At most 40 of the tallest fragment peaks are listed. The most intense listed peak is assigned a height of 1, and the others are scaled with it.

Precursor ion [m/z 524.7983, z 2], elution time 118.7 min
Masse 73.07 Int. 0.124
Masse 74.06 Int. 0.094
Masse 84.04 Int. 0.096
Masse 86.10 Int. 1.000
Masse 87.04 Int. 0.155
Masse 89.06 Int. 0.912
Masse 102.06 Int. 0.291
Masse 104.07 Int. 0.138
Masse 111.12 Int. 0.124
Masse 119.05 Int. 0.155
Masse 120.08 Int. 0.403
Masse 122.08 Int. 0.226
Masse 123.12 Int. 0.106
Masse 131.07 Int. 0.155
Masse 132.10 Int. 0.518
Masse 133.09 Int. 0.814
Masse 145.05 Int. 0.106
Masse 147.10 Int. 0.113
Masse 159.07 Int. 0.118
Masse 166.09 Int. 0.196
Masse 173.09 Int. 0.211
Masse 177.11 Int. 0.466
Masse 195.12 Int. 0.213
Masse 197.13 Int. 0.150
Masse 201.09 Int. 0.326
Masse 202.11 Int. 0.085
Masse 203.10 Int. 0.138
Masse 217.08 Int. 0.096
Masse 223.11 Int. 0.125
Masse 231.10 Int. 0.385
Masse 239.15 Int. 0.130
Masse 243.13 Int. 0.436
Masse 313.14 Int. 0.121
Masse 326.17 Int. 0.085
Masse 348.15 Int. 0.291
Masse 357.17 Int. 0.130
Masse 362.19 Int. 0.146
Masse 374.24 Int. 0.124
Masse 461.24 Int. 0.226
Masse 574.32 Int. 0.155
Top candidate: AEFLLLTEL
Posterior probability: 99%
Elemental formula: C50H81N9O15 | Calculated monoisotopic mass: 1047.5852 Da | Error: -3.0 ppm | Matched intensity: 44% | Bond coverage: 6 of 8 | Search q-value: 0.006 | Taxon: Homo sapiens | Stretches of unproven order: A1-E2, T7-E8
Labelled peaks: 74.06 imm(T), 84.04 imm(E-H2O), 86.10 imm(L/I), 102.06 imm(E), 120.08 imm(F), 132.10 y1, 173.09 a2, 201.09 b2, 243.13 y2-H2O, 348.15 b3, 362.19 y3, 374.24 int(FLL), 461.24 b4, 574.32 b5

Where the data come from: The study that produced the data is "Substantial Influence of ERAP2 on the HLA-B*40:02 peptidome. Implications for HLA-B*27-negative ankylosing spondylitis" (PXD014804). The biological material was derived from Homo sapiens. Conditions of this sample: strain: HMy2.C1R transfected with HLA-B*40:02; material: B lymphoblastoid cells; extract: HLA class I-bound peptides (W6/32 immunoaffinity, acid elution). The spectra come from peptides that were not subjected to protease digestion. Peptides were fragmented with HCD and the spectra were recorded on Q Exactive.